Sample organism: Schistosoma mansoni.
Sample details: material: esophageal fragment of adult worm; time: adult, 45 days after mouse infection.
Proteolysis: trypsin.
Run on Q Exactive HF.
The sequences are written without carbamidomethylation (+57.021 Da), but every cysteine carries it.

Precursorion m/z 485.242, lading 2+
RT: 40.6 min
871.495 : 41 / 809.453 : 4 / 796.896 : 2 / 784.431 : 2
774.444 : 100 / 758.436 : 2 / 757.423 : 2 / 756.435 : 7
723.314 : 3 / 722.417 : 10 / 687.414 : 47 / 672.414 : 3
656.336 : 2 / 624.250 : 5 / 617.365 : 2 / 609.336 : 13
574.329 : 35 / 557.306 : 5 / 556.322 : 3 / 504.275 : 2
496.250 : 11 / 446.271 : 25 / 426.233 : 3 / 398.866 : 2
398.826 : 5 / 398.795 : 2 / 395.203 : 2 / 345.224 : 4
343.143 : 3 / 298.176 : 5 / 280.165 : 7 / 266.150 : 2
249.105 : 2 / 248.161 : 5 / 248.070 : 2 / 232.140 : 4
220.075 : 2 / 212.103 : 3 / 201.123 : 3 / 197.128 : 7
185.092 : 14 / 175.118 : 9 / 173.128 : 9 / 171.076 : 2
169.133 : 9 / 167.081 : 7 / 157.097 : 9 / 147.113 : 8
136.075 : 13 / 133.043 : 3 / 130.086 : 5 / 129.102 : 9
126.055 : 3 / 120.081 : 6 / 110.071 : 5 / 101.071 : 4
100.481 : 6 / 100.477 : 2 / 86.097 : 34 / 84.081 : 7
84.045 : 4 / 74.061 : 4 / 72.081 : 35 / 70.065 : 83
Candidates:
#1 CSLLTGYR [near certain]
Modifications: only the fixed ones; Elemental formula: C41H68N12O13S; Calculated monoisotopic mass: 968.4750 Da; Cleavages seen: 6 of 7; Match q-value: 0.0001; Species: Schistosoma mansoni; Neutral mass: 968.469 Da; Order taken from the database: G6-Y7
Labelled peaks:
* 175.118 = y1 +R
* 395.203 = y3 +GY
* 496.250 = y4 +T
* 609.336 = y5 +L
* 722.417 = y6 +L
* 809.453 = y7 +S
* 248.070 = b2 +CS
* 343.143 = b3-H2O
* 133.043 = a1
* 220.075 = a2
* 74.061 = imm T
* 86.097 = imm L/I
* 136.075 = imm Y
Likely also present: VPSLQTIGR [z=2] - b2 197.128, y2 232.140, y3 345.224, y4 446.271, y5 574.329, y6 687.414, y7 774.444, y8 871.495